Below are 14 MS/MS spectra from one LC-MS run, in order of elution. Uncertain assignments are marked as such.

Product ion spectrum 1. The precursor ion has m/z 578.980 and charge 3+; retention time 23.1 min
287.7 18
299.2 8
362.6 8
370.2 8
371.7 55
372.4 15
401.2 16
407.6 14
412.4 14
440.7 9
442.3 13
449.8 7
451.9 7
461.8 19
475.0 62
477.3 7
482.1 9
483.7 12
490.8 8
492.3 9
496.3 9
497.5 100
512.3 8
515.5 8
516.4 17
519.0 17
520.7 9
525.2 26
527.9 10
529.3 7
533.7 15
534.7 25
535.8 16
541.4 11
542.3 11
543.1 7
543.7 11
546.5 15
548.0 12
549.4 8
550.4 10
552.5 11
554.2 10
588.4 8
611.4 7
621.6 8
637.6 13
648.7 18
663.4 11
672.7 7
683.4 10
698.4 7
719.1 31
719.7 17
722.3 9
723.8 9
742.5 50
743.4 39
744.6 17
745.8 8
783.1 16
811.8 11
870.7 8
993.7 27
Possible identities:
  LGQAARPEVAPAPSTGGR, confident, 99%
PTMs: none; Explained intensity: 38%; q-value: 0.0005
Assigned peaks:
299.2 → b3
370.2 → b4
371.7 → y8²⁺
407.6 → y9²⁺
412.4 → b8²⁺
461.8 → b9²⁺
477.3 → y5
497.5 → b10²⁺
512.3 → y11-H2O²⁺
683.4 → y14²⁺
719.1 → y15²⁺
723.8 → b15²⁺
742.5 → y8
783.1 → y16²⁺
811.8 → y17²⁺
993.7 → b10

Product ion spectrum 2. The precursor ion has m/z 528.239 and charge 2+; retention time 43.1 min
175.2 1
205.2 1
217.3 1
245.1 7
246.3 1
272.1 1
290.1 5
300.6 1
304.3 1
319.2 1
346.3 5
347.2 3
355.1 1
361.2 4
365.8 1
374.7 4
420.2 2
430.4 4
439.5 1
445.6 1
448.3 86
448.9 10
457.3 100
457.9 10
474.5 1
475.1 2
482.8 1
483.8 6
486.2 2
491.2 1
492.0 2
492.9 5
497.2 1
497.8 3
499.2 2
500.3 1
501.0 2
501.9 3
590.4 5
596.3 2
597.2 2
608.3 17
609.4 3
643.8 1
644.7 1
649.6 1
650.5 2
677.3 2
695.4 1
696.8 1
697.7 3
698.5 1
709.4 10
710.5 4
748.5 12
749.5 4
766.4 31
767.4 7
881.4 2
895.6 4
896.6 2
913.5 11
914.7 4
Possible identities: not identified

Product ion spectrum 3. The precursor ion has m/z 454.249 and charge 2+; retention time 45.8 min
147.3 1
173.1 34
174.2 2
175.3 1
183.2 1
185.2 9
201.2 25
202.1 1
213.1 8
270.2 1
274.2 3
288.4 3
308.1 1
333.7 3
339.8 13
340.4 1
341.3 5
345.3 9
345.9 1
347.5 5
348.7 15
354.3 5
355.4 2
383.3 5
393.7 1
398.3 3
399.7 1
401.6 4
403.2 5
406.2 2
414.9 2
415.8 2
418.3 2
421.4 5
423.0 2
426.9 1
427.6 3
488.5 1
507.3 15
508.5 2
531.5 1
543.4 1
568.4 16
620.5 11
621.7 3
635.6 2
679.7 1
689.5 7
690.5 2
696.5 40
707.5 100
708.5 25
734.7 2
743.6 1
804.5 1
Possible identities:
  SLSIC[Carbamidomethyl]SLK, fairly confident, 85%
PTMs: carbamidomethylation on C5; Explained intensity: 59%; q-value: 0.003
Assigned peaks:
173.1 → a2
201.2 → b2
288.4 → b3
345.3 → y6-H2O²⁺
347.5 → y3
354.3 → y6²⁺
383.3 → b4-H2O
507.3 → y4
508.5 → y4 isotope
620.5 → y5
621.7 → y5 isotope
689.5 → y6-H2O
707.5 → y6
708.5 → y6 isotope

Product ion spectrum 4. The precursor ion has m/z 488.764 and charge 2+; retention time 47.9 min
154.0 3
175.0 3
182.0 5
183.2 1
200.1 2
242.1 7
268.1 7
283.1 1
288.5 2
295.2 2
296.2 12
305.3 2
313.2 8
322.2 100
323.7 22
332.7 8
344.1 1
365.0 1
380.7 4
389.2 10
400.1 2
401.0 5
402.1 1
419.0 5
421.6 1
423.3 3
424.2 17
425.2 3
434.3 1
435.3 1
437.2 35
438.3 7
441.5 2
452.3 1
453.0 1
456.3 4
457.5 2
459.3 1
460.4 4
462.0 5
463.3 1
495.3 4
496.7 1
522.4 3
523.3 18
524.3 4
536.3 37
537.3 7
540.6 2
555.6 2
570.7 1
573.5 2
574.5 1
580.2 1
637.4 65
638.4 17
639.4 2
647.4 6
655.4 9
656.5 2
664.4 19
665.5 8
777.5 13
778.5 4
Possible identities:
  QAIQVDFR, confident, 99%
PTMs: none; Explained intensity: 81%; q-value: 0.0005; Protein's organism: Gallus gallus
Assigned peaks:
175.0 → y1
182.0 → b2-H2O
200.1 → b2
295.2 → b3-H2O
296.2 → b3-NH3
313.2 → b3
322.2 → y2
323.7 → y5-H2O²⁺
332.7 → y5²⁺
389.2 → y6²⁺
423.3 → b4-H2O
424.2 → b4-NH3
425.2 → b4-NH3 isotope
437.2 → y3
438.3 → y3 isotope
522.4 → b5-H2O
523.3 → b5-NH3
524.3 → b5-NH3 isotope
536.3 → y4
537.3 → y4 isotope
637.4 → b6-H2O
647.4 → y5-NH3
655.4 → b6
656.5 → b6 isotope
664.4 → y5
665.5 → y5 isotope
777.5 → y6
778.5 → y6 isotope

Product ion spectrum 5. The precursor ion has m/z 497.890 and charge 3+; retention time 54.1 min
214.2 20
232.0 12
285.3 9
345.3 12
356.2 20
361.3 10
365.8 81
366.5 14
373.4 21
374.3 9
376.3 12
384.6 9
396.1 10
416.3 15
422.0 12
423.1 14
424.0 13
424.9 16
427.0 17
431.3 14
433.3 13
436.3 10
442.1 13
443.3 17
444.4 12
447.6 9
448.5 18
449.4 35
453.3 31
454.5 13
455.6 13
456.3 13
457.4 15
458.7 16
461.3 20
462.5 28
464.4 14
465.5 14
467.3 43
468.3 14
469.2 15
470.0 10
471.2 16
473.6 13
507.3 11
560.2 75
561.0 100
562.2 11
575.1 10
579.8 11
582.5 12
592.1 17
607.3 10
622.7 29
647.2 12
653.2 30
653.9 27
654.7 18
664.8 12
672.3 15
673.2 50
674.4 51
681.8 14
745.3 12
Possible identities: unassigned

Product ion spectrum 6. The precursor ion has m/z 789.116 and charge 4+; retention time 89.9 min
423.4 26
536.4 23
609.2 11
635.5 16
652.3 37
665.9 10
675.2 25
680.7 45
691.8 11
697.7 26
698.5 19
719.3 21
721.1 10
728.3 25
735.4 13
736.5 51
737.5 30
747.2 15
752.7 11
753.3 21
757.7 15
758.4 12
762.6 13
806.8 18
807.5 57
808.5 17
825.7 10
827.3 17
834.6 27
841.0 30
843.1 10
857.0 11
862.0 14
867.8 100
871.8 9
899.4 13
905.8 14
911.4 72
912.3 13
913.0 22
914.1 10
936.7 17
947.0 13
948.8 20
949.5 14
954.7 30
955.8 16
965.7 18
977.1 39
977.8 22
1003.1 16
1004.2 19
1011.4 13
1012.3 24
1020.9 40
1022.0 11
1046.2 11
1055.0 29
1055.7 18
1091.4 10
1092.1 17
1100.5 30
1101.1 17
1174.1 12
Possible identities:
  YYVHC[Carbamidomethyl]TTEGYIHGENAGSC[Carbamidomethyl]FATVLYLK, confident, 99%
PTMs: carbamidomethylation on C5 and carbamidomethylation on C19; Explained intensity: 37%; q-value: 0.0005
Assigned peaks:
423.4 → y3
536.4 → y4
635.5 → y5
680.7 → b18³⁺
736.5 → y6
737.5 → y6 isotope
807.5 → y7
808.5 → y7 isotope
911.4 → b24³⁺
913.0 → b15²⁺
954.7 → y8
955.8 → y8 isotope
977.1 → b17²⁺
1020.9 → b18²⁺
1100.5 → b19²⁺
1174.1 → b20²⁺

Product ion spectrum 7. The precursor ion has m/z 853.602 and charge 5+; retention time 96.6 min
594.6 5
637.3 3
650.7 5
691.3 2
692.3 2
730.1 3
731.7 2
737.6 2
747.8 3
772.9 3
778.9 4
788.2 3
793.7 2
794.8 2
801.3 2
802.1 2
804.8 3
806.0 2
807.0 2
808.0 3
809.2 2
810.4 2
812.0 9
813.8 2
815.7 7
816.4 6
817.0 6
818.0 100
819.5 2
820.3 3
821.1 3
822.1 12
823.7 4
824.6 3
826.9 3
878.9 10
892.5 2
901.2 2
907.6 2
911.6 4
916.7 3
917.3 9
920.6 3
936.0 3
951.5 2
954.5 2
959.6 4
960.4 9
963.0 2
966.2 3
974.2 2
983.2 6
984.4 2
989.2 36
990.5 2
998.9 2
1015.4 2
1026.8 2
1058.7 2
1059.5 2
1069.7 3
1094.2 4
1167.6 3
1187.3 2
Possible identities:
  ISQAVHGAFM[Oxidation]ELSEDGIEM[Oxidation]AGSTGVIEDIKHSPESEQFR, fairly confident, 90%
PTMs: oxidation on M10 and oxidation on M19; Explained intensity: 20%; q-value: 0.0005
Assigned peaks:
822.1 → y22³⁺
878.9 → y24³⁺
892.5 → y7
911.6 → b9
989.2 → y27³⁺
1094.2 → y20²⁺

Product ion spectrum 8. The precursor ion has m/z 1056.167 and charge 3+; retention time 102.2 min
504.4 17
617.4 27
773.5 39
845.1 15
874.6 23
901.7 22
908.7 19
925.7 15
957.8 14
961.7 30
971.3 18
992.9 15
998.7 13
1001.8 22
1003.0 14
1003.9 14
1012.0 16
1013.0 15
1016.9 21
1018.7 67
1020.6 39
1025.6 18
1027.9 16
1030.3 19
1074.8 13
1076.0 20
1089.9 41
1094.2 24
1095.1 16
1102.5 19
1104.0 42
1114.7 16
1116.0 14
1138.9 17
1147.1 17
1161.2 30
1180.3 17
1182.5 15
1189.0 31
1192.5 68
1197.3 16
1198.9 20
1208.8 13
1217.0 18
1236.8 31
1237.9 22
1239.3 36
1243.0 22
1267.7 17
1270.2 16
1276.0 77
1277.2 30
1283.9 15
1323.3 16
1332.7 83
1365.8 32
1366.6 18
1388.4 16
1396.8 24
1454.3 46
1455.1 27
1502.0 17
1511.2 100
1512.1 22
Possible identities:
  ISQAVHGAFM[Oxidation]ELSEDGIEM[Oxidation]AGSTGVIEDIK, fairly confident, 90%
PTMs: oxidation on M10 and oxidation on M19; Explained intensity: 42%; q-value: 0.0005
Assigned peaks:
504.4 → y4
617.4 → y5
773.5 → y7
845.1 → b16²⁺
874.6 → y8
901.7 → b17²⁺
961.7 → y9
1018.7 → y10
1089.9 → y11
1104.0 → b21²⁺
1147.1 → b22²⁺
1236.8 → y12
1276.0 → b25²⁺
1323.3 → b26-H2O²⁺
1365.8 → y13
1366.6 → y13 isotope
1396.8 → b27²⁺
1454.3 → b28²⁺
1502.0 → b29-H2O²⁺
1511.2 → b29²⁺

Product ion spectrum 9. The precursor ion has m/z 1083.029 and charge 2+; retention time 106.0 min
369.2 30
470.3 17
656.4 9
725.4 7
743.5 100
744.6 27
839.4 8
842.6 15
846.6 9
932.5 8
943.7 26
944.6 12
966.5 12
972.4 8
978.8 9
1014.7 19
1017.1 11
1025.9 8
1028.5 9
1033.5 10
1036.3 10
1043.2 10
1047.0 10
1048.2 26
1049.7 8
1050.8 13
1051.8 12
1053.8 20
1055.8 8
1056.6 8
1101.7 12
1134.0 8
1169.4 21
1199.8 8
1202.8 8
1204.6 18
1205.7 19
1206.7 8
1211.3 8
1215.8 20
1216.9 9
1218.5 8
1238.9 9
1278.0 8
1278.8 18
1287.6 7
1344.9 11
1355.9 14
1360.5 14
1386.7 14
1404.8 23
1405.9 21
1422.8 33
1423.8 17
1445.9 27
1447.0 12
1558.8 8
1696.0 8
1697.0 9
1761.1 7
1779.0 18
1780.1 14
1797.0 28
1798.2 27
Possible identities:
  GISFSDITENSATVSWTPPR, confident, 99%
PTMs: none; Explained intensity: 64%; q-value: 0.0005
Assigned peaks:
369.2 → y3
470.3 → y4
656.4 → y5
725.4 → y6-H2O
743.5 → y6
744.6 → y6 isotope
842.6 → y7
932.5 → b9-H2O
943.7 → y8
944.6 → y8 isotope
1014.7 → y9
1101.7 → y10
1204.6 → b12-H2O
1205.7 → b12-NH3
1206.7 → b12-NH3 isotope
1215.8 → y11
1216.9 → y11 isotope
1344.9 → y12
1404.8 → b14-H2O
1405.9 → b14-H2O isotope
1422.8 → b14
1423.8 → b14 isotope
1445.9 → y13
1447.0 → y13 isotope
1558.8 → y14
1696.0 → b16
1697.0 → b16 isotope
1761.1 → y16
1779.0 → b17-H2O
1780.1 → b17-H2O isotope
1797.0 → b17
1798.2 → b17 isotope

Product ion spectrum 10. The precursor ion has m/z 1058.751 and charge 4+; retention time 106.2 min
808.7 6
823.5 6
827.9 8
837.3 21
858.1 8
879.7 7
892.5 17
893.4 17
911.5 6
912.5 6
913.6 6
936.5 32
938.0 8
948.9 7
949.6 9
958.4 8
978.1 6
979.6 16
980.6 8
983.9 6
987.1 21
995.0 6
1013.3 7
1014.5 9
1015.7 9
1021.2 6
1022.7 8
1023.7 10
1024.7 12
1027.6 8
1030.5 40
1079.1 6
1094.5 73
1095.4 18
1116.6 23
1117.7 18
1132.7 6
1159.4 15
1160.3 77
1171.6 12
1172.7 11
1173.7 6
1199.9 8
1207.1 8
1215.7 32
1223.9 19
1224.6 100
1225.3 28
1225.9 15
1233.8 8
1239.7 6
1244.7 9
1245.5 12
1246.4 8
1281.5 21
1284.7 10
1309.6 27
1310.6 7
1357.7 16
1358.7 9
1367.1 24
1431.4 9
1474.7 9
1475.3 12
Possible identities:
  ISQAVHGAFMELSEDGIEMAGSTGVIEDIKHSPESEQFR, confident, 99%
PTMs: none; Explained intensity: 27%; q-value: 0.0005
Assigned peaks:
858.1 → y14²⁺
892.5 → y7
911.5 → b9
979.6 → y8
980.6 → y8 isotope
1023.7 → b19²⁺
1094.5 → y20²⁺
1116.6 → y9
1117.7 → y9 isotope
1171.6 → b11
1172.7 → b11 isotope
1199.9 → y33³⁺
1244.7 → y10
1284.7 → b12
1357.7 → y11
1358.7 → y11 isotope
1431.4 → y26²⁺
1474.7 → y27²⁺

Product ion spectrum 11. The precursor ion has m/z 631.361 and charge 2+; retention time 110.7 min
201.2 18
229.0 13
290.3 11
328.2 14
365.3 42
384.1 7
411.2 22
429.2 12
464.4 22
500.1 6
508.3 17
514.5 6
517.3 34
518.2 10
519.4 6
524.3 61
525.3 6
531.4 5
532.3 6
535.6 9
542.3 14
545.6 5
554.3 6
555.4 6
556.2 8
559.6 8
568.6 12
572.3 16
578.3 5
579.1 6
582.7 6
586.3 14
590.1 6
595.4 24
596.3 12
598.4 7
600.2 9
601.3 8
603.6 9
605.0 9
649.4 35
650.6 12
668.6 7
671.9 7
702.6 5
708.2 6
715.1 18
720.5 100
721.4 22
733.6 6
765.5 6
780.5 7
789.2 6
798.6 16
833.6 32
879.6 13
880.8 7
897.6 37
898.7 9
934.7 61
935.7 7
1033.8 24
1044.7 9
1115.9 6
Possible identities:
  DIVTIANAVFAK, confident, 99%
PTMs: none; Explained intensity: 71%; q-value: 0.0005; Protein's organism: Gallus gallus
Assigned peaks:
201.2 → a2 or y2-NH3
229.0 → b2
328.2 → b3
365.3 → y3
411.2 → b4-H2O
429.2 → b4
464.4 → y4
514.5 → a5
517.3 → y5-H2O or y10²⁺
524.3 → b5-H2O
525.3 → b5-H2O isotope
535.6 → y5
542.3 → b5
595.4 → b6-H2O
596.3 → b6-H2O isotope
649.4 → y6
720.5 → y7
721.4 → y7 isotope
780.5 → b8-H2O
798.6 → b8
833.6 → y8
879.6 → b9-H2O
880.8 → b9-H2O isotope
897.6 → b9
898.7 → b9 isotope
934.7 → y9
935.7 → y9 isotope
1033.8 → y10
1044.7 → b10

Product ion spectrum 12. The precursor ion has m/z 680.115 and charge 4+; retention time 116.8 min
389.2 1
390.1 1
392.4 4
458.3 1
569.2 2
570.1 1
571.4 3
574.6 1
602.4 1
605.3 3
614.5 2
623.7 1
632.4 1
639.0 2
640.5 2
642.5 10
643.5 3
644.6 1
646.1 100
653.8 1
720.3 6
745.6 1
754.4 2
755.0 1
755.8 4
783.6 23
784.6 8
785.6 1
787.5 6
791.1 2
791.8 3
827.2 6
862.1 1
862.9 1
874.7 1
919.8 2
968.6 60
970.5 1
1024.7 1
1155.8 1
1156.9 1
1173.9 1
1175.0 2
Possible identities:
  RDWLVIPDAAAAYIYEAVNKVSPR, fairly confident, 90%
PTMs: none; Explained intensity: 58%; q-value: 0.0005
Assigned peaks:
392.4 → b6²⁺
571.4 → b4
640.5 → b12²⁺
642.5 → a5
646.1 → y18³⁺
720.3 → y12²⁺
755.8 → y13²⁺
783.6 → b6
784.6 → b6 isotope

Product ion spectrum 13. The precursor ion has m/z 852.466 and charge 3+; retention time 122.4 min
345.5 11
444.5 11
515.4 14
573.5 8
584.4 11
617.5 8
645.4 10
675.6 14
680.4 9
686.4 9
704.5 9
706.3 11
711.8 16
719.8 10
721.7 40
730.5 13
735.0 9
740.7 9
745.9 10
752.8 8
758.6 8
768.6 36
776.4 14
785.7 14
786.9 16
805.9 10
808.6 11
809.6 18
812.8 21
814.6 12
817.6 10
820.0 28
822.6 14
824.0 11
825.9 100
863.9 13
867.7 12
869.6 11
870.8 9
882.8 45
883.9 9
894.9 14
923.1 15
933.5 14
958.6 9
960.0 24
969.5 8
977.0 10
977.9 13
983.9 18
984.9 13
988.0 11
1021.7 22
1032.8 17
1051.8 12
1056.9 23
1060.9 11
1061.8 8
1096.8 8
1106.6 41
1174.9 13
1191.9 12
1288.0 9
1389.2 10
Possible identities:
  ALQAAEDLGYAALTALTGGGPVAVGIR, confident, 99%
PTMs: none; Explained intensity: 51%; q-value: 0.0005; Protein's organism: Gallus gallus
Assigned peaks:
345.5 → y3
444.5 → y4
515.4 → y5
584.4 → b6 or y13²⁺
711.8 → y7
721.7 → b15-H2O²⁺
730.5 → b15²⁺
768.6 → y8
812.8 → b8
825.9 → y9
869.6 → b9
882.8 → y10
883.9 → y10 isotope
894.9 → b19²⁺
923.1 → b20²⁺
983.9 → y11
984.9 → y11 isotope
1032.8 → b10
1056.9 → b23²⁺
1096.8 → y12
1106.6 → b24²⁺
1174.9 → b12
1288.0 → b13

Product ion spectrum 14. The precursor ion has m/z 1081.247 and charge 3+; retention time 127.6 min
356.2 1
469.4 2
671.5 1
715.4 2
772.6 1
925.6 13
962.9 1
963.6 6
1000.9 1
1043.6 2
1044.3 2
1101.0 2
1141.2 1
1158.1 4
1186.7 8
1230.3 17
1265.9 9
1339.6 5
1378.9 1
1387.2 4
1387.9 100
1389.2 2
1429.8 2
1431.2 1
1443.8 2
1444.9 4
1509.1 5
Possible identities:
  ILELPFASGDLSMLVLLPDEVSDLERIEK, tentative, 60%
Assigned peaks:
356.2 → b3
469.4 → b4
715.4 → y12²⁺
925.6 → y16-H2O²⁺ or y25³⁺
1043.6 → b10
1158.1 → y20²⁺
1387.2 → y25²⁺
1429.8 → y12
1443.8 → y26²⁺

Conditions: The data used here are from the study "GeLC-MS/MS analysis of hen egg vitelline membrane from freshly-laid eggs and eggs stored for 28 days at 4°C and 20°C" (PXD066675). In terms of species, the sample is from Gallus gallus. The study asks how the proteome of the hen egg vitelline membrane changes during 28 days of egg storage at 4 °C and at 20 °C. Membranes from freshly laid eggs and from stored eggs were pooled (six pools of four eggs per condition) and analysed by label-free GeLC-MS/MS in technical triplicate. Recorded for this sample: strain: Lohmann Tradition laying hens; material: egg vitelline membrane; time: 0 days (freshly laid); treatment: none (freshly laid). Digest: trypsin. Spectra were acquired on LTQ Orbitrap Velos. Expect fragment mass errors of up to 0.5 m/z.